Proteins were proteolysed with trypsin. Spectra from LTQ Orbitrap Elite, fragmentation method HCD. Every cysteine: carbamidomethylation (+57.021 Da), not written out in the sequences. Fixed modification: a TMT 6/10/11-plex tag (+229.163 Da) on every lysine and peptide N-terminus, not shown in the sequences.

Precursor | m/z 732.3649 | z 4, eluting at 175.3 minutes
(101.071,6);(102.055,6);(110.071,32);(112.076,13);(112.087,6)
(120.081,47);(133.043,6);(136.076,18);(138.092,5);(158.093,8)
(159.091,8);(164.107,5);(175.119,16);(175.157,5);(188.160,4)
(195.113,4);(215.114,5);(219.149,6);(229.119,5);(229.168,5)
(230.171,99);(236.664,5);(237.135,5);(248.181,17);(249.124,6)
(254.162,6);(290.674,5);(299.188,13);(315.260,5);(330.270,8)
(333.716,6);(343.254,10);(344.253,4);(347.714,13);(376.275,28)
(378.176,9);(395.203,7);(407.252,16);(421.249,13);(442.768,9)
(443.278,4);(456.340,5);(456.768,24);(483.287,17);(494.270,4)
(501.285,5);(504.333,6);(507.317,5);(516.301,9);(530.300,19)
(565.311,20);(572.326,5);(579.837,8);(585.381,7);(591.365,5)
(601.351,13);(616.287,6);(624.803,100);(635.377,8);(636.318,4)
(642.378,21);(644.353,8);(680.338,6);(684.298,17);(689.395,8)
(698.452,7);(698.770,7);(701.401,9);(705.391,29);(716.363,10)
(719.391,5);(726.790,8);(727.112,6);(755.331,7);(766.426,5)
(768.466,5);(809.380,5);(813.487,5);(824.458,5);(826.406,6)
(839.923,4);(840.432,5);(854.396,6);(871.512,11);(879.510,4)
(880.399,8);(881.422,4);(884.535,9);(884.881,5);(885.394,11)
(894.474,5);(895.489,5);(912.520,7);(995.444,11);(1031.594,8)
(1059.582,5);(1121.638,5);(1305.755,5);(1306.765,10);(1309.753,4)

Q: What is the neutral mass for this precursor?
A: 2925.430 Da, i.e. (m/z − 1.00728) × 4.

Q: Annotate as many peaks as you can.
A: y1 175.119, y3 395.203, y4 494.270, y5 565.311, y6 680.338, y7 809.380, y9 995.444, y11^2+ 624.803, y15^2+ 884.881, b4^2+ 299.188, b5^2+ 347.714, b6^2+ 421.249, b7 912.520, b7^2+ 456.768, b8 1059.582, b8^2+ 530.300, b9^2+ 579.837, b10^2+ 644.353, b13^2+ 839.923, y1-NH3 158.093, y2-NH3 215.114, y3-NH3 378.176, y11-NH3^2+ 616.287, b3-NH3 483.287, b4-NH3^2+ 290.674, b6-NH3 824.458, b7-NH3 895.489, a7 884.535, a8 1031.594, internal-PRDAED 684.298, imm. E 102.055, imm. R-NH3 112.087, imm. F 120.081, imm. Y 136.076, tag ion 230.171, b13^2+ isotope 840.432

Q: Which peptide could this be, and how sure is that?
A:
1. RGGPPFAFVEFEDPRDAEDAVYGR (prob. 99%)